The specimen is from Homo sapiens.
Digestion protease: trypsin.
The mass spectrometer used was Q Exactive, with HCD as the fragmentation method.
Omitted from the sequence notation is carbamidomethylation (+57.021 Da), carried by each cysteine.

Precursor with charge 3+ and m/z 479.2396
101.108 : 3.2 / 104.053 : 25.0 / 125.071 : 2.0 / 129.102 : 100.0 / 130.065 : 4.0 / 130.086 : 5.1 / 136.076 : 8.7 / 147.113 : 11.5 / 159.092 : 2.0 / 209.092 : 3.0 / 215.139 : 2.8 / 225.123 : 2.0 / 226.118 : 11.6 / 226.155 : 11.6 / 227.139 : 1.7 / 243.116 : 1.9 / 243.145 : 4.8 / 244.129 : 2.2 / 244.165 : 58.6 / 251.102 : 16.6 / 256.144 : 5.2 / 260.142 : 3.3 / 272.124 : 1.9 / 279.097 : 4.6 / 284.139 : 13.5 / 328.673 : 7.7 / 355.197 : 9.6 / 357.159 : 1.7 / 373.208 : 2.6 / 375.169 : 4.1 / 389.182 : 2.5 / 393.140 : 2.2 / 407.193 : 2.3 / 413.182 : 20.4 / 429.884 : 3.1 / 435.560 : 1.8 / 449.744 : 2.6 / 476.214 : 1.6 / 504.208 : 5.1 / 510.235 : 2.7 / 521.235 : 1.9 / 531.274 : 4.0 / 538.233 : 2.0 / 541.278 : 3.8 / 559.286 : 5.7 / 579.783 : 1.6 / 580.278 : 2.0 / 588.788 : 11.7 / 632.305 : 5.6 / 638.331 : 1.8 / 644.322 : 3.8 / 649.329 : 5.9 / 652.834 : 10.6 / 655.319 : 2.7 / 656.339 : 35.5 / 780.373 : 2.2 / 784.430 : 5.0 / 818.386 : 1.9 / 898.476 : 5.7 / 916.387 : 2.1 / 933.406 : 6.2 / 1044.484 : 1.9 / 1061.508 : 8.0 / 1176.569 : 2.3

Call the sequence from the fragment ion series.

Precursor at m/z 479.2396 and 3+, hence neutral mass 1434.697 Da.

The y series goes from the C-terminus, and its starting value is water plus a proton (19.018):
y1 147.113: +128.095 = K
y2 244.165: +97.052 = P
y3 373.208: +129.043 = E
y4 559.286: +186.078 = W
y5 656.339: +97.053 = P
y6 784.430: +128.091 = K
y7 898.476: +114.046 = N
y9 1176.569: +278.093 = tentatively D + Y, or F + M, or M + M(+15.99), order unknown
What remains between the final y ion and the whole peptide (MH+)? 259.14 = tentatively K + M, order unknown

b ions read from the N-terminal end; the starting point is a proton (1.007):
b2 260.142: +259.135 = tentatively K + M, order unknown
b3 375.169: +115.027 = tentatively D
b4 538.233: +163.064 = Y
b6 780.373: +242.140 = tentatively E + L/I, or K + N, order unknown

The steps fix <gap 259.135><gap 115.027>YNKPWEPK, where a mass stands for residues that they leave open.

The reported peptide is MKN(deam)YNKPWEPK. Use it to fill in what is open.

259.135: MK, 259.135 by calculation
115.027: N(deam), 115.027 by calculation
Total: 1434.697 Da calculated, 1434.697 Da from the precursor.

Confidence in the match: 99%
Peak annotations:
- y1, 147.113
- y2, 244.165
- y3, 373.208
- y4, 559.286
- y5, 656.339
- y5²⁺, 328.673
- y6, 784.430
- y7, 898.476
- y7²⁺, 449.744
- y8²⁺, 531.274
- y9, 1176.569
- y9²⁺, 588.788
- y10²⁺, 652.834
- y10³⁺, 435.560
- b2, 260.142
- b3, 375.169
- b4, 538.233
- b6, 780.373
- y1-H2O, 129.102
- y1-NH3, 130.086
- y2-H2O, 226.155
- y2-NH3, 227.139
- y3-H2O, 355.197
- y4-H2O, 541.278
- y5-H2O, 638.331
- y9-H2O²⁺, 579.783
- y9-NH3²⁺, 580.278
- y10-NH3²⁺, 644.322
- b2-NH3, 243.116
- b3-H2O, 357.159
- a4, 510.235
- NK internal, 243.145
- KN(deam) internal, 244.129
- N(deam)Y-CO internal, 251.102
- PW-CO internal, 256.144
- N(deam)Y internal, 279.097
- PW internal, 284.139
- N(deam)YN internal, 393.140
- KN(deam)Y internal, 407.193
- PWE internal, 413.182
- KN(deam)YN internal, 521.235
- immonium K, 101.108
- immonium M, 104.053
- immonium Y, 136.076
- immonium W, 159.092